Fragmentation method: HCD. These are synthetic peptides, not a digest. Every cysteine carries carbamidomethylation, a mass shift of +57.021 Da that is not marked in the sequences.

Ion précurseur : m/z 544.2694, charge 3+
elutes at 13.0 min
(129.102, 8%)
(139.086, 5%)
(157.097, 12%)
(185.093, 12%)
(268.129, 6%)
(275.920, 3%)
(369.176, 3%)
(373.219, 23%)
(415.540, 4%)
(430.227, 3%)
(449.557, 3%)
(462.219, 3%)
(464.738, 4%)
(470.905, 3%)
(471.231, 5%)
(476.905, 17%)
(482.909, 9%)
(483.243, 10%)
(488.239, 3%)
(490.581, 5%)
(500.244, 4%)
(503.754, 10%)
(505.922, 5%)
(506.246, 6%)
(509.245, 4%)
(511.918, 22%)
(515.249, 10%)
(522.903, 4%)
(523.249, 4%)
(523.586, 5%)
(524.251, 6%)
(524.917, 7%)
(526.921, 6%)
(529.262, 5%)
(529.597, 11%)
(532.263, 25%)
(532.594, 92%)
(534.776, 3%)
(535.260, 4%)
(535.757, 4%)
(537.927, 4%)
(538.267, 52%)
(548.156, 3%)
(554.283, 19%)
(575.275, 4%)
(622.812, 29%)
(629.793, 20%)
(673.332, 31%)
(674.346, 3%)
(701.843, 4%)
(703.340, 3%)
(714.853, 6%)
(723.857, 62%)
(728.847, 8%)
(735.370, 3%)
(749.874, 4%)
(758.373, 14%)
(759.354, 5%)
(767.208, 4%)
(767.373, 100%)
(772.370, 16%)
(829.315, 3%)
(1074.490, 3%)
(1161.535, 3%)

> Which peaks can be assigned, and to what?
373.219  y3
488.239  y4
575.275  y5
703.340  y6
430.227  y7^2+
503.754  y8^2+
554.283  y9^2+
622.812  y10^2+
673.332  y11^2+
723.857  y12^2+
482.909  y12^3+
767.373  y13^2+
511.918  y13^3+
185.093  b2
524.251  b5
772.370  b7
464.738  b8^2+
629.793  b11^2+
728.847  b13^2+
714.853  y12-H2O^2+
758.373  y13-H2O^2+
268.129  b3-H2O
369.176  b4-H2O
506.246  b5-H2O
157.097  a2
538.267  p-H2O^3+
483.243  y12^3+ isotope

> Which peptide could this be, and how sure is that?
PSTTHTFRQSDTPR
Certainty: confident
Also possible: none